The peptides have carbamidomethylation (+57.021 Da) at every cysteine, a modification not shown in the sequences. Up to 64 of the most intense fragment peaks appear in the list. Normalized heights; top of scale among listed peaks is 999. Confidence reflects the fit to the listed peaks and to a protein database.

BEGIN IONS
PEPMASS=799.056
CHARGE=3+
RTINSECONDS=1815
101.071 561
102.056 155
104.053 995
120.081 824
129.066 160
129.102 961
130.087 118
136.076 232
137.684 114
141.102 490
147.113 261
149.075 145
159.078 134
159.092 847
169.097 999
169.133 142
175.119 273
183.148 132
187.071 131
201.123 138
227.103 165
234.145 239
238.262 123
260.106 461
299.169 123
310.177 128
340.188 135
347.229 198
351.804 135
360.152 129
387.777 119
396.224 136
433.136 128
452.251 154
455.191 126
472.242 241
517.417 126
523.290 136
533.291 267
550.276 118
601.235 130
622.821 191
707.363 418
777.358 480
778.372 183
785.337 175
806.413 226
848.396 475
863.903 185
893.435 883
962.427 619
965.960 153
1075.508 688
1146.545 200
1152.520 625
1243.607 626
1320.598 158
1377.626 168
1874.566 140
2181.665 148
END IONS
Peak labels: y1 147.113; y2 234.145; y3 347.229; y5 533.291; y7 777.358; y8 848.396; y9 962.427; y10 1075.508; y11 1146.545; y12 1243.607; y18++ 965.960; b6 707.363; b8 893.435; b10 1152.520; y1-H2O 129.102; y1-NH3 130.087; int PA-CO 141.102; int PA 169.097; int EG 187.071; int LS 201.123; int MQ 260.106; int AIN 299.169; int PAIN 396.224; immonium Q 101.071; immonium E 102.056; immonium M 104.053
What it could be: {"(pyro)-QQKPLEGEMQPAINAEDADLSK": 0.99}
Theoretical neutral mass: 2394.1373 Da
Bonds covered: 13 of 21
Protein match: A-kinase anchor protein 5 (AKAP5, P24588)
Protein's organism: Homo sapiens
Precursor neutral mass: 2394.146 Da
Stretches of unproven order: Q1-P4, L5-E6, G7-E8, M9-Q10, E16-D17, A18-D19

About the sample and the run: Sample source (organism): Homo sapiens. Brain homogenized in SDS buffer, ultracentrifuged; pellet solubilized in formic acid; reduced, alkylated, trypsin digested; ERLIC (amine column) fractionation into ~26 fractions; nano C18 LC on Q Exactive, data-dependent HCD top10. Conditions of this sample: run type: fraction series; material: post-mortem brain tissue; clinical group: dementia; fraction: ERLIC fraction 15. Digestion protease: trypsin. Peptide fragmentation: HCD.